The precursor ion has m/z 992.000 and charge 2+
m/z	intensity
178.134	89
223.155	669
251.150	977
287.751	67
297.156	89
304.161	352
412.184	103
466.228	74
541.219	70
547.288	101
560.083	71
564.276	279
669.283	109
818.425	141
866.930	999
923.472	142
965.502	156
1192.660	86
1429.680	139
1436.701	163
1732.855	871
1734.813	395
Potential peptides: {"HLPAQDEQVFSAIKDER": "very likely, 90%"}
PTMs: none
Chemical formula: C86H135N25O29
Cleavages seen: 6 of 16
Taxon: Bacillus atrophaeus
Neutral mass: 1981.985 Da
Peak identities:
178.134	89	n/a
223.155	669	a2
251.150	977	b2
287.751	67	n/a
297.156	89	internal PAQ
304.161	352	y2
412.184	103	internal PAQD
466.228	74	n/a
541.219	70	n/a
547.288	101	y4
560.083	71	n/a
564.276	279	n/a
669.283	109	internal PAQDEQ
818.425	141	y7
866.930	999	y15++
923.472	142	y16++
965.502	156	y8
1192.660	86	n/a
1429.680	139	n/a
1436.701	163	b13
1732.855	871	y15
1734.813	395	n/a

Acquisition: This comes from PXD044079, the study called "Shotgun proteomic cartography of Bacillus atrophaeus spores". Sample from Bacillus atrophaeus ATCC 9372. Sample details: strain: ATCC 9372; material: spores; extract: SDS-PAGE single band, trypsin digest. The peptides result from digestion with trypsin. Instrument for these spectra: Q Exactive HF.